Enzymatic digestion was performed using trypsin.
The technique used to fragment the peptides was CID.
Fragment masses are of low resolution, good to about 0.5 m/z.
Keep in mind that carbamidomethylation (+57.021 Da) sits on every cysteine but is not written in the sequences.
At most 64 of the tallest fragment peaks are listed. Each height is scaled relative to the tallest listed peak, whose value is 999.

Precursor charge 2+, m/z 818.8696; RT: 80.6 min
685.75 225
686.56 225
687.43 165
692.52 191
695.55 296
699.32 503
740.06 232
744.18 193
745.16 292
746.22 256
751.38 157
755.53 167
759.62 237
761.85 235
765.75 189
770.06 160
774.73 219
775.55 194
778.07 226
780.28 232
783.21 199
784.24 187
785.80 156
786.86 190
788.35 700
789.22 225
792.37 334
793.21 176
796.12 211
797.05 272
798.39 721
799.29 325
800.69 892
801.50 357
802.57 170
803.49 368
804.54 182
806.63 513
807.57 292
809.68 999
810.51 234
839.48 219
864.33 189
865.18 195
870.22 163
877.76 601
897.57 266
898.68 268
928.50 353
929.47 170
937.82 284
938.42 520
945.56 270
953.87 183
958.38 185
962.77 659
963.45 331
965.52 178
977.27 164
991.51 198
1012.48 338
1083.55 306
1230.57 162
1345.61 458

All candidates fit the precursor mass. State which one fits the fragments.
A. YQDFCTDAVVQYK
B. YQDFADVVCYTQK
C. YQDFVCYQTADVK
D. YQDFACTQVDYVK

Pick B, YQDFADVVCYTQK.

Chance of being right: 0.99
Labelled peaks: {"p-H2O^2": 809.68, "y6": 798.39, "b8": 938.42, "y5": 699.32, "y11": 1345.61, "y8": 1012.48, "y6 isotope": 799.29, "y9": 1083.55, "y7": 897.57, "b7": 839.48, "y10": 1230.57}